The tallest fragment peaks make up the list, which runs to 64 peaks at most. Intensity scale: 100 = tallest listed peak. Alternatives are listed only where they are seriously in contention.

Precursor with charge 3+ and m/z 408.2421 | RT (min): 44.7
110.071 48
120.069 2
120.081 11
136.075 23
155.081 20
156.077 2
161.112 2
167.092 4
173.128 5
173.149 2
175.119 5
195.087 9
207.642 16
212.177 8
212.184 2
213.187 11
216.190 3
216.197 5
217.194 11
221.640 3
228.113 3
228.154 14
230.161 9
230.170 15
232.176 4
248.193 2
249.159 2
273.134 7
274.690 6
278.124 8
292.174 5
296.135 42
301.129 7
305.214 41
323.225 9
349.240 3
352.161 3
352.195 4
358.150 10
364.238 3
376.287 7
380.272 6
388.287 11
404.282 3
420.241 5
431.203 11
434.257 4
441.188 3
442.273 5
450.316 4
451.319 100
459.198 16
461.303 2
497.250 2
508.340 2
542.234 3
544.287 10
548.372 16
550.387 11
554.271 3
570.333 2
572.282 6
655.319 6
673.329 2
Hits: {"TGHYLTVK[+304.2071]": 0.99}
Mass error: +0.2 ppm
Backbone bonds with an ion: 5 of 7
Source protein: ATP-dependent RNA helicase DHX15 (Dhx15, O35286)
Protein's organism: Mus musculus
Precursor neutral mass: 1221.704 Da
Order not shown by the fragments: T1-H3
Marked peaks:
110.071 48 Imm-H
120.069 2 n/a
120.081 11 n/a
136.075 23 Imm-Y
155.081 20 n/a
156.077 2 n/a
161.112 2 n/a
167.092 4 internal GH-CO
173.128 5 n/a
173.149 2 n/a
175.119 5 n/a
195.087 9 internal GH
207.642 16 n/a
212.177 8 n/a
212.184 2 n/a
213.187 11 n/a
216.190 3 n/a
216.197 5 n/a
217.194 11 n/a
221.640 3 n/a
228.113 3 n/a
228.154 14 n/a
230.161 9 n/a
230.170 15 n/a
232.176 4 n/a
248.193 2 n/a
249.159 2 n/a
273.134 7 internal HY-CO
274.690 6 n/a
278.124 8 b3-H2O
292.174 5 n/a
296.135 42 b3
301.129 7 internal HY
305.214 41 cleaved tag
323.225 9 n/a
349.240 3 n/a
352.161 3 n/a
352.195 4 n/a
358.150 10 internal GHY
364.238 3 n/a
376.287 7 n/a
380.272 6 n/a
388.287 11 n/a
404.282 3 n/a
420.241 5 n/a
431.203 11 a4
434.257 4 n/a
441.188 3 b4-H2O
442.273 5 n/a
450.316 4 n/a
451.319 100 y1
459.198 16 b4
461.303 2 n/a
497.250 2 n/a
508.340 2 n/a
542.234 3 n/a
544.287 10 a5
548.372 16 n/a
550.387 11 y2
554.271 3 b5-H2O
570.333 2 n/a
572.282 6 b5
655.319 6 b6-H2O
673.329 2 b6

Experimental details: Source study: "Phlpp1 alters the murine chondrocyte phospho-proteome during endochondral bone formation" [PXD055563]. The specimen is from Mus musculus. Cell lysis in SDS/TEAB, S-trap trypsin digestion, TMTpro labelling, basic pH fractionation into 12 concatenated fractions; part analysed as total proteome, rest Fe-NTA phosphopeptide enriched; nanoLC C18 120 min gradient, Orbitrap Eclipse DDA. Conditions of this sample: material: chondrocytes; extract: total protein (unenriched); fraction: 11. Digestion enzyme: trypsin.